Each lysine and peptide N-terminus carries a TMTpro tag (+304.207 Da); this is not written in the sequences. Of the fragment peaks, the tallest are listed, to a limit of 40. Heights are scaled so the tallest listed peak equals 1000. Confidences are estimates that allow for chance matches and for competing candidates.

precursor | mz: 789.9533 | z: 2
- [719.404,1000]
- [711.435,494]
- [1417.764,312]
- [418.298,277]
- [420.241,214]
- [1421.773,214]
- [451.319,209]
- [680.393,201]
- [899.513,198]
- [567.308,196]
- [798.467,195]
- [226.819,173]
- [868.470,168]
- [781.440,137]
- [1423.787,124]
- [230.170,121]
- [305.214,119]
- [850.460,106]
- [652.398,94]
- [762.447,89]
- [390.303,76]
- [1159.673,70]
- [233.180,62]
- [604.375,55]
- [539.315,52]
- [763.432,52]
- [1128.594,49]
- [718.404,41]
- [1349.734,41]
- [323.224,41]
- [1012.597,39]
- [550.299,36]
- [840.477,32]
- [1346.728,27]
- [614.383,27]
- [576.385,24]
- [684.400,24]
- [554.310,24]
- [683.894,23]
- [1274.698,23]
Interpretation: DFITSPYK
P(correct): 99%
Runners-up: nothing close
Monoisotopic mass: 1577.8950 Da
Error: -1.9 ppm
Bond coverage: 7 of 7
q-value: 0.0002
Protein: Nucleotide-utilizing enzyme (cinA, Q6MNP3)
Residues: 218-225
Species: Bdellovibrio bacteriovorus
Neutral mass: 1577.892 Da
Residues the ladder does not order: none
Fragment matches:
- [719.404,1000] ?
- [711.435,494] y3
- [1417.764,312] ?
- [418.298,277] ?
- [420.241,214] b1
- [1421.773,214] ?
- [451.319,209] y1
- [680.393,201] b3
- [899.513,198] y5
- [567.308,196] b2
- [798.467,195] y4
- [226.819,173] ?
- [868.470,168] b5
- [781.440,137] b4
- [1423.787,124] ?
- [230.170,121] ?
- [305.214,119] cleaved tag
- [850.460,106] b5-H2O
- [652.398,94] a3
- [762.447,89] ?
- [390.303,76] ?
- [1159.673,70] y7
- [233.180,62] ?
- [604.375,55] ?
- [539.315,52] a2
- [763.432,52] b4-H2O
- [1128.594,49] b7
- [718.404,41] ?
- [1349.734,41] ?
- [323.224,41] ?
- [1012.597,39] y6
- [550.299,36] ?
- [840.477,32] a5
- [1346.728,27] ?
- [614.383,27] y2
- [576.385,24] ?
- [684.400,24] ?
- [554.310,24] ?
- [683.894,23] ?
- [1274.698,23] ?

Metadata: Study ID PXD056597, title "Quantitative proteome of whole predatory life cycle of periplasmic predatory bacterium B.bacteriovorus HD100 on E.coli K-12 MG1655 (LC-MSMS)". The material is from Bdellovibrio bacteriovorus HD100. Experimental condition: strain: HD100 and K-12 MG1655; material: cell pellet; genotype: wild type; medium: Ca/HEPES buffer. The digest was prepared with trypsin. The spectra were recorded on Orbitrap Fusion Lumos.